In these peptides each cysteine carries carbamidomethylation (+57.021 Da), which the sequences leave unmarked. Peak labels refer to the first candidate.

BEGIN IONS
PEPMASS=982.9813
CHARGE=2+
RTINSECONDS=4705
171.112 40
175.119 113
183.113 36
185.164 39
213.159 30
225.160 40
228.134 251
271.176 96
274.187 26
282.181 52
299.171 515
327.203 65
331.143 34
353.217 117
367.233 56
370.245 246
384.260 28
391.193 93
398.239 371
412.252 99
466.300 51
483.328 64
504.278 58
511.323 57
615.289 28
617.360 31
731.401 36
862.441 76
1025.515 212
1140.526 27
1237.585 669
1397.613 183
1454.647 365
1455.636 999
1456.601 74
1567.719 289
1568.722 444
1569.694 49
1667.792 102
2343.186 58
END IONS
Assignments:
175.12  y1 +R
391.19  y3 +TD
504.28  y4 +I
617.36  y5 +L
731.40  y6 +N
862.44  y7 +M
1025.52  y8 +Y
1140.53  y9 +D
1237.59  y10 +P
1397.61  y11 +C
1454.65  y12 +G
1567.72  y13 +I
228.13  b3 +AGV
299.17  b4 +A
398.24  b5 +V
511.32  b6 +I
271.18  a4
370.25  a5
483.33  a6
171.11  int VA
185.16  int VI-CO
213.16  int VI
327.20  int GVAV
331.14  int IGC
1568.72  y13 isotope
Call: AGVAVIGCPDYMNLITDR
Probability: 0.99
PTMs: only the fixed ones
Elemental formula: C84H137N23O27S2
Explained intensity: 71%
Cleavages seen: 14 of 17
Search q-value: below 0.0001
Organism: Sordaria macrospora
Neutral mass: 1963.948 Da
Order taken from the database: A1-V3, T16-D17

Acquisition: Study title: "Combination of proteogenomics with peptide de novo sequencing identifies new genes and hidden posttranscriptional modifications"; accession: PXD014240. Sample: Sordaria macrospora. Proteogenomics study refining the genome annotation of the model fungus Sordaria macrospora by combining database searches, six-frame translation and de novo peptide sequencing. Wild-type mycelium was grown in different media (BMM, CM, SWG) and for different times (2 to 7 days) to cover developmental and physiological states, including detection of A-to-I RNA editing events. Recorded for this sample: strain: R19027 (wild type); genotype: wild type; genome: PRJNA391581; material: mycelium; time: 7 days; medium: BMM liquid medium; method: trypsin digestion, pH 8. The protease used was trypsin.